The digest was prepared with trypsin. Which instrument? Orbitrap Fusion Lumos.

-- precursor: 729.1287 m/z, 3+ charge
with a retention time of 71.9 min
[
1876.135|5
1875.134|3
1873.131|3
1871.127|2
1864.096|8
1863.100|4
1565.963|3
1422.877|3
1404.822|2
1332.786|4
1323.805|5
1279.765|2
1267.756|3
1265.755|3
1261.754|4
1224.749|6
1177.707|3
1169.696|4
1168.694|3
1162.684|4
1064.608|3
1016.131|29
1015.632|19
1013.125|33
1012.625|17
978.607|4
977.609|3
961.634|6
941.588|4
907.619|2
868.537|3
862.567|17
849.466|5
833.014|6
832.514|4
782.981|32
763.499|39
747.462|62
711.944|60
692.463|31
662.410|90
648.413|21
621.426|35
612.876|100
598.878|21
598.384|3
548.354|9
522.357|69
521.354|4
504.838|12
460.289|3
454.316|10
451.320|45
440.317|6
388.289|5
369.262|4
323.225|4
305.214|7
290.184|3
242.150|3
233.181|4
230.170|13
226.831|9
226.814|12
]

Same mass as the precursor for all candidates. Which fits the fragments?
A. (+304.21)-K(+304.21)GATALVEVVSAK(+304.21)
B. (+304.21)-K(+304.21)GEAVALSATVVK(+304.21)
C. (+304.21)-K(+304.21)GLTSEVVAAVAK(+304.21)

(+304.21)-K(+304.21)GLTSEVVAAVAK(+304.21), choice C. Matched ions (b and y): 4 for A, 2 for B and 22 for C.

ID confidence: 99%
Peak annotations:
- 451.320: y1
- 522.357: y2
- 621.426: y3
- 692.463: y4
- 763.499: y5
- 862.567: y6
- 961.634: y7
- 1177.707: y9
- 369.262: b1++
- 907.619: b3
- 454.316: b3++
- 504.838: b4++
- 548.354: b5++
- 1224.749: b6
- 612.876: b6++
- 1323.805: b7
- 662.410: b7++
- 1422.877: b8
- 711.944: b8++
- 747.462: b9++
- 782.981: b10++
- 832.514: b11++
- 242.150: internal-VAA
- 305.214: intact tag
- 833.014: b11++ M+1